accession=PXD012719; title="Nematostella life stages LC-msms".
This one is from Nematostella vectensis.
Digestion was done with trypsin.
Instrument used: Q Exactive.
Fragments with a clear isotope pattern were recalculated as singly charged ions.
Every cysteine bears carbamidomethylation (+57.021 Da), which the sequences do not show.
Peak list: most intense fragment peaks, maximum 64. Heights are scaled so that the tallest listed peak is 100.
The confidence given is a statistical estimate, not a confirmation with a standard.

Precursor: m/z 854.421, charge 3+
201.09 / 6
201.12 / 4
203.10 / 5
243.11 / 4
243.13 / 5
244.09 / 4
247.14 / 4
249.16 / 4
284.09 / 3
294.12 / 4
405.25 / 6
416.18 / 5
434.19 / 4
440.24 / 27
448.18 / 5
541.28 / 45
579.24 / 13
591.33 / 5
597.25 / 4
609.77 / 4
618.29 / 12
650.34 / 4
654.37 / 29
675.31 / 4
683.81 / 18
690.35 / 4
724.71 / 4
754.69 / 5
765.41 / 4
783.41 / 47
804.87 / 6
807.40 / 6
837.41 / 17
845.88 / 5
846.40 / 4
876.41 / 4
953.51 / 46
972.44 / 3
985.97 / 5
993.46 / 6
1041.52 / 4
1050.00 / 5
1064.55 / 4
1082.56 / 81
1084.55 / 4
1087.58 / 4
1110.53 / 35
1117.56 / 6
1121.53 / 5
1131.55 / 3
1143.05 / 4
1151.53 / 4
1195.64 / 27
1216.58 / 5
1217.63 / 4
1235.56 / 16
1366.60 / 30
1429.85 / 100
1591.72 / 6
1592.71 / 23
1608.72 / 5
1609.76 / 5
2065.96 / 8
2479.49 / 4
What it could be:
  KIYWTDGEQNMIEVAELTGAHR 99%
Theoretical neutral mass: 2560.2380 Da | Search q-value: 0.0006 | Taxon: Nematostella vectensis | Order not shown by the fragments: K1-Y3, T5-D6, G7-E8, V14-A15, G19-R22
Fragment assignments: int(AE) at 201.09, int(IE) at 243.13, b(3) at 405.25, y(4) at 440.24, y(5) at 541.28, b(4) at 591.33, b(10)-NH3 2+ at 609.77, b(10) 2+ at 618.29, y(6) at 654.37, b(11) 2+ at 683.81, y(7)-H2O at 765.41, y(7) at 783.41, b(13) 2+ at 804.87, b(6) at 807.40, y(8)-NH3 at 837.41, b(14)-NH3 2+ at 845.88, y(9) at 953.51, y(18) 2+ at 985.97, b(8) at 993.46, y(10)-H2O at 1064.55, y(10) at 1082.56, b(9) at 1121.53, y(20)-H2O 2+ at 1151.53, y(11) at 1195.64, b(10) at 1235.56, b(11) at 1366.60, b(13)-NH3 at 1591.72, b(13) at 1608.72